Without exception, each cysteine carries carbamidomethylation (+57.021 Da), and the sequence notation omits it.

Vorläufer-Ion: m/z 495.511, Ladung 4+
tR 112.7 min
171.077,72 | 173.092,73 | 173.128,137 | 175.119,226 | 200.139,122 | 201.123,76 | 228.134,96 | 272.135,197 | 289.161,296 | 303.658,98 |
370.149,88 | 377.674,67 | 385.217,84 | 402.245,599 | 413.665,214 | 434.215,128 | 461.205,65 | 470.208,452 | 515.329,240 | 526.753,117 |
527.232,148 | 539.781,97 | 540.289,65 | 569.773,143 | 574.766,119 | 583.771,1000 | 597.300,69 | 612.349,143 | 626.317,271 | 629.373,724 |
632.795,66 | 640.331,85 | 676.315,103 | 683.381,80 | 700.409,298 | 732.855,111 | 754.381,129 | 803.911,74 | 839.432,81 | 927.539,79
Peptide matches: {"SLFDWVGLANFGNVLNGR": 0.45, "something unlisted": 0.55}
Neutral mass: 1978.015 Da
Peak assignments: 173.128 -> a2, 175.119 -> y1, 201.123 -> b2

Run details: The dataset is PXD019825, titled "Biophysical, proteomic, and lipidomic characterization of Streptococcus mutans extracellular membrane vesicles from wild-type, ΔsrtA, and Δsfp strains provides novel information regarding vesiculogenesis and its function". The sample is from Streptococcus mutans serotype C. The sample: material: cytoplasmic membrane; medium: Terleckyj defined medium; genotype: wild type. The sample was digested using trypsin. The data come from Q Exactive HF.